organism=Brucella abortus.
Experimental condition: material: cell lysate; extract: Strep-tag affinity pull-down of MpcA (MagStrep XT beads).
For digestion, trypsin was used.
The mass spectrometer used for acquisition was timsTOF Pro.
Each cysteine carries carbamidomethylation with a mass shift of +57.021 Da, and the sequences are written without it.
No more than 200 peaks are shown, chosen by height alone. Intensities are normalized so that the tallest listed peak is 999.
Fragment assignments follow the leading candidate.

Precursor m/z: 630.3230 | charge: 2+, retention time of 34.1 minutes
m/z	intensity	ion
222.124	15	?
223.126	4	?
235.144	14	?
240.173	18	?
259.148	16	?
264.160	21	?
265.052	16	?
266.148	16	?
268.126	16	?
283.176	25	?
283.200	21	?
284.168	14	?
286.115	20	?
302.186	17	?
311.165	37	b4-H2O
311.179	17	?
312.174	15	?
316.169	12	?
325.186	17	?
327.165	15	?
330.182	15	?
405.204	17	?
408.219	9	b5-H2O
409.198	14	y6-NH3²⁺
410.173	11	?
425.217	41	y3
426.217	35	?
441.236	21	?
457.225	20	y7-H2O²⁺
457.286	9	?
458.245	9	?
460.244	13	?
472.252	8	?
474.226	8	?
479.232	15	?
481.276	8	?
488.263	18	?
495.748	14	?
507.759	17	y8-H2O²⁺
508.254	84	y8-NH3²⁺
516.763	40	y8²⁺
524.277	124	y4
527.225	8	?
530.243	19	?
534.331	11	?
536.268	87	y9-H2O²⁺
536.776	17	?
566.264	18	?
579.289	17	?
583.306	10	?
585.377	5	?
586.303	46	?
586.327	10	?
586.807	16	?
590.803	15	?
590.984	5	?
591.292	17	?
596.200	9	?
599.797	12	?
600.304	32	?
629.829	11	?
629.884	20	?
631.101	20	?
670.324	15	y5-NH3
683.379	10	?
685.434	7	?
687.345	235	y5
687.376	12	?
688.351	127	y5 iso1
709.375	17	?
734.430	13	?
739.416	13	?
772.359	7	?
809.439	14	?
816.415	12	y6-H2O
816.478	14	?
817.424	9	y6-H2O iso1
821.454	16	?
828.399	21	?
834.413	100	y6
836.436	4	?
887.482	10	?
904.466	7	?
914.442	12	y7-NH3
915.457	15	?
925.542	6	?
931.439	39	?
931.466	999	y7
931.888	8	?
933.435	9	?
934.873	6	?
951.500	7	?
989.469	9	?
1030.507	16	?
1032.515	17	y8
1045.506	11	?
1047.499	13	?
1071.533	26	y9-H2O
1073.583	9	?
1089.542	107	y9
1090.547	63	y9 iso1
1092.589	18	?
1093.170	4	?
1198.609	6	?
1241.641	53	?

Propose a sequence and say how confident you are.
AVGTPFYVYSR
Confidence: 99%